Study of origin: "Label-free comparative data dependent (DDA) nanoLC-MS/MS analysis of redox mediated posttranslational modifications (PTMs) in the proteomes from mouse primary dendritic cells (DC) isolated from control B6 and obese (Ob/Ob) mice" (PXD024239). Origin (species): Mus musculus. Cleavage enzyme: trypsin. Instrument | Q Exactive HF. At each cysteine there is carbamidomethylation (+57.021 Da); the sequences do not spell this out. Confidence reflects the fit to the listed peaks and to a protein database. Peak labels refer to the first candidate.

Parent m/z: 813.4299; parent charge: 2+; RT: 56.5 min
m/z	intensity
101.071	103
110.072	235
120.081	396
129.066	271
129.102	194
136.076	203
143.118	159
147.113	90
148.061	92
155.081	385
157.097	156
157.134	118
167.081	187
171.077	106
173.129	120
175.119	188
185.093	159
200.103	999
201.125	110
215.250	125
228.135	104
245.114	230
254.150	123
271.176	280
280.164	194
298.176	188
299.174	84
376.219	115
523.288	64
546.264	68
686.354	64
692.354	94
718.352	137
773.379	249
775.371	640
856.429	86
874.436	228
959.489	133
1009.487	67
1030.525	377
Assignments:
ion	m/z
y1	147.113
y3	376.219
y4	523.288
y5	686.354
y6	773.379
y8	959.489
y9	1030.525
b2	129.066
b3	200.103
b4	299.174
y1-H2O	129.102
a2	101.071
a4	271.176
internal GAV	228.135
internal PSL-H2O	280.164
internal PSL	298.176
imm(F)	120.081
imm(Y)	136.076
Rank 1: AGAVPSLASVSYFTQK (confidence 99%)
Calculated monoisotopic mass: 1624.8461 Da
Error: -0.5 ppm
Share of listed intensity explained: 52%
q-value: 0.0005
Taxon: Mus musculus
Specificity: one end was not made by the enzyme